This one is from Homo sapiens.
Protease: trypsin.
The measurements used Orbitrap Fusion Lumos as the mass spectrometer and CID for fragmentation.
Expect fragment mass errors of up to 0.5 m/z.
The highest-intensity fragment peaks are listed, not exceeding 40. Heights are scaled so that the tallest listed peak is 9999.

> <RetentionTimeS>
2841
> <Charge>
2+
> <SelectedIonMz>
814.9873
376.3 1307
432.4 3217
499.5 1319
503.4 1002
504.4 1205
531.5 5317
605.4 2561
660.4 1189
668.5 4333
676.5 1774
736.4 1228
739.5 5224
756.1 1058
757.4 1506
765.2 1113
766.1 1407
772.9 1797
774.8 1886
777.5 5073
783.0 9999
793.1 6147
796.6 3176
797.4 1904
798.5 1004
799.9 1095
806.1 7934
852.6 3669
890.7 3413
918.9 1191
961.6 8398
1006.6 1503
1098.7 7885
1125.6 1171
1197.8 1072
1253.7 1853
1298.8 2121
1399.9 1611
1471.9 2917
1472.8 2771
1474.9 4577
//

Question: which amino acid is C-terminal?
Lysine, K.

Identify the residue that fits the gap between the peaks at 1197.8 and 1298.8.
Gap 101.0: threonine (T), residue mass 101.0.

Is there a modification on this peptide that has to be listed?
Modified: yes (a TMT 6/10/11-plex tag on the N-terminus and a TMT 6/10/11-plex tag on K11).

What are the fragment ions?
376.3 y1+
504.4 y2+
605.4 y3+
676.5 y4+
777.5 y5+
890.7 y6+
961.6 y7+
1098.7 y8+
1197.8 y9+
1298.8 y10+
432.4 b2+
531.5 b3+
668.5 b4+
739.5 b5+
852.6 b6+
1125.6 b9+
1253.7 b10+
1006.6 b8-H2O+
503.4 a3+
806.1 prec-H2O++

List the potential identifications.
(tmt)-TTVHAITATQK(tmt)
Probability: 99%